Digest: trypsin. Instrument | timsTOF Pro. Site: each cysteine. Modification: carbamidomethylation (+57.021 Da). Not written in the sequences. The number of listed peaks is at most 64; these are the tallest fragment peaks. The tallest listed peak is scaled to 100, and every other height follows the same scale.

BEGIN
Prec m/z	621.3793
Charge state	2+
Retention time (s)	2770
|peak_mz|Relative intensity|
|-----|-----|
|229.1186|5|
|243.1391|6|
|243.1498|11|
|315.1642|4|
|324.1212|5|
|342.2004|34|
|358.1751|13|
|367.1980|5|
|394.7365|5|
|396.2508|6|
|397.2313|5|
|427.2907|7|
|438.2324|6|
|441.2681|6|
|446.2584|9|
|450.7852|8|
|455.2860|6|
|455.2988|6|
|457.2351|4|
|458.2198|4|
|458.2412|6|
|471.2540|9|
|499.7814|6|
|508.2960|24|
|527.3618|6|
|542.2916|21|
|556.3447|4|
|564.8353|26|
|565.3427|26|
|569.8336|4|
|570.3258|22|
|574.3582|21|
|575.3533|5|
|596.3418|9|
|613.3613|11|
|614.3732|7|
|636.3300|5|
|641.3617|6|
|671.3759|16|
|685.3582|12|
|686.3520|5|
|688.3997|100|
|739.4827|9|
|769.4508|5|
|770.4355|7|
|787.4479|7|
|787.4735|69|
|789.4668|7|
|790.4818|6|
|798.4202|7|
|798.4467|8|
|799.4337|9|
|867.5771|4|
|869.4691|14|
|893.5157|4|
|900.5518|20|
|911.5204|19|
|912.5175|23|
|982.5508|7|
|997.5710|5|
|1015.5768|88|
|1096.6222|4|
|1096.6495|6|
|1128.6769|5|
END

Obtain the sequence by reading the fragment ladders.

Precursor (2+) at m/z 621.3793: neutral mass 1240.744 Da.

Start at 19.018 (water plus a proton) and follow the y series from the C-terminus:
y? 446.2584: +427.2406 = a gap of unknown composition
y? 574.3582: +128.0998 = K
y? 688.3997: +114.0415 = N
y? 787.4735: +99.0738 = V
y? 900.5518: +113.0783 = L/I
y? 1015.5768: +115.0250 = D
y? 1128.6769: +113.1001 = L/I
From the final y ion to the full peptide (MH+): 113.07 = L/I

Here is the b series, read from the N-terminus and starting from a proton (1.007):
b? 342.2004: +341.1931 = a gap of unknown composition
b? 455.2860: +113.0856 = L/I
b? 911.5204: +456.2344 = a gap of unknown composition
MH+ minus water minus the last b ion: 312.22 = maybe R + R

Joining the ladders at b 911.5204 and y 446.2584: 115.02 = D

So far the sequence reads LLDLVNKD[312.22], with masses in place of the unread parts. Leu and Ile weigh the same, so both are written L.

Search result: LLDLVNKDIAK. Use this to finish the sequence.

312.22 = IAK (calculated 312.216)
Whole peptide: calculated 1240.739 Da, measured 1240.744.

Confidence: 0.99
Marked peaks:
* 229.1186 = LD internal
* 342.2004 = b3+
* 358.1751 = NKD internal
* 427.2907 = a4+
* 441.2681 = LDLV internal
* 446.2584 = y4+
* 450.7852 = y8++
* 455.2860 = b4+
* 455.2988 = LVNK internal
* 471.2540 = NKDI internal
* 499.7814 = y9-NH3++
* 508.2960 = y9++
* 556.3447 = y5-H2O+
* 564.8353 = y10++
* 574.3582 = y5+
* 671.3759 = y6-NH3+
* 688.3997 = y6+
* 769.4508 = y7-H2O+
* 770.4355 = y7-NH3+
* 787.4735 = y7+
* 893.5157 = b8-H2O+
* 900.5518 = y8+
* 911.5204 = b8+
* 997.5710 = y9-H2O+
* 1015.5768 = y9+
* 1128.6769 = y10+